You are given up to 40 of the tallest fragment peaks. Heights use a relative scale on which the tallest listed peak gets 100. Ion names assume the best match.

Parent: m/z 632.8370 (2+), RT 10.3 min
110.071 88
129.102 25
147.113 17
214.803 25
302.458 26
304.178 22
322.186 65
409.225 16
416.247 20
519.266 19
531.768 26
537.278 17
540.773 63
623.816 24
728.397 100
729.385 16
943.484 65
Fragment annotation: 110.071 [immonium H], 129.102 [y1-H2O], 147.113 [y1], 304.178 [b3-H2O], 322.186 [b3], 409.225 [b4], 416.247 [y4], 519.266 [b5-H2O], 531.768 [y10-H2O++], 537.278 [b5], 540.773 [y10++], 728.397 [y7], 943.484 [y9]
Putative peptide: AIHSQPQSPTAK
ID confidence: high
Mods: none
Theoretical neutral mass: 1263.6571 Da
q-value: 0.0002
Order not shown by the fragments: A1-I2, P6-S8, P9-A11

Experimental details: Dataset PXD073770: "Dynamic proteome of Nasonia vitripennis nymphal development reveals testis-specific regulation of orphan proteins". Biological source: Nasonia vitripennis. Proteins were subjected to digestion with trypsin. Note that the instrument was Q Exactive HF.